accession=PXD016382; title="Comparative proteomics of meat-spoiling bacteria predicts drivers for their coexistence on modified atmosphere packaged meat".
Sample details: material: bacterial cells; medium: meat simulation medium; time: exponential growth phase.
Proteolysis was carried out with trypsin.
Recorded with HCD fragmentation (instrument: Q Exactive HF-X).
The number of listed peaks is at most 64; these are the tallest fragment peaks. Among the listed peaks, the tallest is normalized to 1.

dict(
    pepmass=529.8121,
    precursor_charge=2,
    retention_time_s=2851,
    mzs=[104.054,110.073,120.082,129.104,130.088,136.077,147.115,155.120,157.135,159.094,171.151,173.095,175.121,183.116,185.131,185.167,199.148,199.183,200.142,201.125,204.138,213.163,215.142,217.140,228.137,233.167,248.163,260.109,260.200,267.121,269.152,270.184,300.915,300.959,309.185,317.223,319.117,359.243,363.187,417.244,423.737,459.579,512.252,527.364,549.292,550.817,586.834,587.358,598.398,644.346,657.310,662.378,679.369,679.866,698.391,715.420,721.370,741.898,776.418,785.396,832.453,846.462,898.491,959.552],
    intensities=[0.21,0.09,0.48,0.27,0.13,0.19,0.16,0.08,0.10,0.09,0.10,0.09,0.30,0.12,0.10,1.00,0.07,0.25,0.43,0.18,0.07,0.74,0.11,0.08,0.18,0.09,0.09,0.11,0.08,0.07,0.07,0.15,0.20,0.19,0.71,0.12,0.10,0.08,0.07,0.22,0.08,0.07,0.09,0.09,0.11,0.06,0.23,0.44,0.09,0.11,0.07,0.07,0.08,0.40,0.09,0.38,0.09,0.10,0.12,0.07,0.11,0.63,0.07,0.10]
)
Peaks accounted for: 185.167 a2, 213.163 b2, 846.462 y7, 587.358 y5, 715.420 y6, 175.121 y1, 104.054 M immonium, 959.552 y8, 698.391 y6-NH3, 423.737 y7++
Leading candidate: VLMQGIIER (very strong)
Share of listed intensity explained: 34%; Measured neutral mass: 1057.610 Da